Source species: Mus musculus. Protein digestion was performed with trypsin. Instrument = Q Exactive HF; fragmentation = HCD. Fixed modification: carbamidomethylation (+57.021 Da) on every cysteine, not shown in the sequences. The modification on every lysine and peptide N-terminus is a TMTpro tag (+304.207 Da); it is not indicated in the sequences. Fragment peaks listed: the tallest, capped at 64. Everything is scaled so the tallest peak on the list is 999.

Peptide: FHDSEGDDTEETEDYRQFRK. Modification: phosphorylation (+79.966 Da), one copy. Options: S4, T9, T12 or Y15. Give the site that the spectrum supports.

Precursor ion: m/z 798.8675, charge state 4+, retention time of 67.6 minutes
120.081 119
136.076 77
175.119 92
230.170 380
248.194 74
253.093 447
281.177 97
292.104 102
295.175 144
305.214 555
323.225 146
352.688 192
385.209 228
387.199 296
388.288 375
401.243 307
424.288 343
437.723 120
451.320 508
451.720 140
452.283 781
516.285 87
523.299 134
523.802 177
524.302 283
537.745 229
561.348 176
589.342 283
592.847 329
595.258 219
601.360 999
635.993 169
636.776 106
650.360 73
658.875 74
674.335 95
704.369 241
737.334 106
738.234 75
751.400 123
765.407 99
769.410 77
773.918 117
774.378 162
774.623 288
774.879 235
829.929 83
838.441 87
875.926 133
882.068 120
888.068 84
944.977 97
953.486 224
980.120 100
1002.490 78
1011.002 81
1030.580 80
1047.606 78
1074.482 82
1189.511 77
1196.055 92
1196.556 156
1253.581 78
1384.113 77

A fit to y12^3 at 635.993, y13^3 at 674.335 and y12^2 at 953.486 is obtained with S4 and not with T9. ion(s): y12^3 at 635.993, y9^2 at 773.918 and y12^2 at 953.486 | fits: S4 | does not fit: T12. It is S4, and not Y15, that fits y6^3 at 401.243, y6^2 at 601.360 and y12^2 at 953.486. FHDS(+79.97)EGDDTEETEDYRQFRK, modified at S4.

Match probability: 0.99
Peak assignments:
m/z 120.081: Imm-F
m/z 136.076: Imm-Y
m/z 253.093: internal-HD
m/z 295.175: b2^2
m/z 305.214: cleaved tag
m/z 352.688: b3^2
m/z 387.199: b4-98^2
m/z 401.243: y6^3
m/z 424.288: a1
m/z 451.320: y1
m/z 451.720: b5-98^2
m/z 452.283: b1
m/z 516.285: y9^3
m/z 537.745: b7-98^2
m/z 561.348: a2
m/z 589.342: b2
m/z 592.847: y6-17^2
m/z 595.258: b8-98^2
m/z 601.360: y6^2
m/z 635.993: y12^3
m/z 650.360: y7-17^2
m/z 658.875: y7^2
m/z 674.335: y13^3
m/z 704.369: b3
m/z 765.407: y9-17^2
m/z 773.918: y9^2
m/z 774.378: parent-98^4
m/z 774.623: parent-98^4 13C
m/z 774.879: parent-98^4 13C2
m/z 829.929: y10-17^2
m/z 838.441: y10^2
m/z 944.977: y12-17^2
m/z 953.486: y12^2
m/z 1002.490: y13-17^2
m/z 1011.002: y13^2
m/z 1074.482: b7-98
m/z 1189.511: b8-98
m/z 1196.055: y17-98^2
m/z 1196.556: y17-98^2 13C